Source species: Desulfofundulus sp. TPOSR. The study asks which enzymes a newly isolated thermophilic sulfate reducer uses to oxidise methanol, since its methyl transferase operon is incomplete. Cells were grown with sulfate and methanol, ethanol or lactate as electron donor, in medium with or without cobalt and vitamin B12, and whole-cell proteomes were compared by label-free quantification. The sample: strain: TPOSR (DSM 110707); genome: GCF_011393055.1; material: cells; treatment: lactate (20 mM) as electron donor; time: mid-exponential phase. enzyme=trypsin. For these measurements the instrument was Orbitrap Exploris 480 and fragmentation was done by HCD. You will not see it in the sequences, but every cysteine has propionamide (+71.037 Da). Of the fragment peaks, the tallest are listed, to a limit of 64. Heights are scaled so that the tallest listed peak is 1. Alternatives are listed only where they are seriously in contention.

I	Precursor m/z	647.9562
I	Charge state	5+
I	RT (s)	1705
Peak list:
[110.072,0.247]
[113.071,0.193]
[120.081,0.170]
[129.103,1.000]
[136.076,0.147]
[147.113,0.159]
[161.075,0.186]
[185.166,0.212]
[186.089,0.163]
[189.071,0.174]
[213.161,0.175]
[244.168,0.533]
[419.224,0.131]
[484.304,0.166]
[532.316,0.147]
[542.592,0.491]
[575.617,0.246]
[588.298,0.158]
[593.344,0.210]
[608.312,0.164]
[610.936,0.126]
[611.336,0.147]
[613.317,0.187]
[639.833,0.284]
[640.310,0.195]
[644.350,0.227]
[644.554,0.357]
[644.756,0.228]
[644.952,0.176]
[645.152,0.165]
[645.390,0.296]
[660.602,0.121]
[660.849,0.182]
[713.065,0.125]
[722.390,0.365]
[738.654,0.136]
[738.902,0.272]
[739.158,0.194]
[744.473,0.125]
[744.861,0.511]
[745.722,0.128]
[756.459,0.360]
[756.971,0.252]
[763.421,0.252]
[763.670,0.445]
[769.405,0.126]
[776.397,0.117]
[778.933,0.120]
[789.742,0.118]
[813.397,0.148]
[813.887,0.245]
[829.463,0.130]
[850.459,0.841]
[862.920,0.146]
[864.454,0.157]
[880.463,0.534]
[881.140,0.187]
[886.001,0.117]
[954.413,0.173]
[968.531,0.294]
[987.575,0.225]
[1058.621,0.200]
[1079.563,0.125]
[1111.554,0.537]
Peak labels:
y1: 147.113
y4: 419.224
y5: 532.316
y6: 645.390
y7: 744.473
y14^2: 756.459
b7: 864.454
b10^2: 608.312
b13^2: 744.861
b14^2: 813.397
b14^3: 542.592
b15^2: 862.920
b15^3: 575.617
b16^3: 613.317
b20^3: 745.722
y1-H2O: 129.103
p-H2O^5: 644.350
p-NH3^5: 644.554
imm. H: 110.072
imm. F: 120.081
p-NH3^5 13C: 644.756
p-NH3^5 13C2: 644.952
p-NH3^5 13C3: 645.152
Top candidate: HRPQFTPHVDTGDHVIVINAEKVILTGNK [good, 90%]
Modifications: none
Calculated monoisotopic mass: 3234.7262 Da
Matched intensity: 39%
Backbone bonds with an ion: 12 of 28
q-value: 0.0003